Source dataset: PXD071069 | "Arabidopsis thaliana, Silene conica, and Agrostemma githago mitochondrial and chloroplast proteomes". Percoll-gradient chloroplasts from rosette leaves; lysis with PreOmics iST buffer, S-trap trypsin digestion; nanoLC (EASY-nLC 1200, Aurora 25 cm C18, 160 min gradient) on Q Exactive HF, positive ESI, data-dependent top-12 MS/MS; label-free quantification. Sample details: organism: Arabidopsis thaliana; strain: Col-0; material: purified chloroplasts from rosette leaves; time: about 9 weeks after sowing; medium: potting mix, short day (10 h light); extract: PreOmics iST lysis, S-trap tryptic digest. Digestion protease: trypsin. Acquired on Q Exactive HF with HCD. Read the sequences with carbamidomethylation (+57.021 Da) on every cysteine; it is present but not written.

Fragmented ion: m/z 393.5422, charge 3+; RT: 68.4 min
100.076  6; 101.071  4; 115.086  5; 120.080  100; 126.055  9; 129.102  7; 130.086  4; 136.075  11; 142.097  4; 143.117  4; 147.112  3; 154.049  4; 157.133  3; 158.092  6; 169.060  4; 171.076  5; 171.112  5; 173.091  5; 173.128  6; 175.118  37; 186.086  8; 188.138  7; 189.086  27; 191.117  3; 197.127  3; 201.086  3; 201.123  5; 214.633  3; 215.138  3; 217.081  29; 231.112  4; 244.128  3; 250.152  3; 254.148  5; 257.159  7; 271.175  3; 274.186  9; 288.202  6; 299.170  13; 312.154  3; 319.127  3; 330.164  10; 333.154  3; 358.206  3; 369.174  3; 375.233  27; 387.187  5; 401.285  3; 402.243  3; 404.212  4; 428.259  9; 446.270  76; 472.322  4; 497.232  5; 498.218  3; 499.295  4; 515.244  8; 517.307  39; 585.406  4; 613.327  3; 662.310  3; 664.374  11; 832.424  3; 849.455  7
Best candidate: SEIGQFAATVR
Confidence: 99%
Formula: C51H83N15O17 | Theoretical neutral mass: 1177.6091 Da | Mass error: -3.7 ppm | Explained intensity: 80% | Bond coverage: 9 of 10
Annotated peaks: 101.071: imm(Q); 120.080: imm(F); 143.117: internal-IG-28; 158.092: y1-17; 171.112: internal-IG; 173.091: internal-AT; 173.128: internal-TV-28; 175.118: y1; 186.086: internal-GQ; 189.086: a2; 201.123: internal-TV; 214.633: y4-18^2; 217.081: b2; 244.128: internal-AAT; 250.152: y5-18^2; 257.159: y2-17; 274.186: y2; 299.170: internal-IGQ; 312.154: b3-18; 330.164: b3; 333.154: internal-GQF; 358.206: y3-17; 369.174: b4-18; 375.233: y3; 387.187: b4; 428.259: y4-18; 446.270: y4; 497.232: b5-18; 498.218: b5-17; 499.295: y5-18; 515.244: b5; 517.307: y5; 662.310: b6; 664.374: y6; 832.424: y8-17; 849.455: y8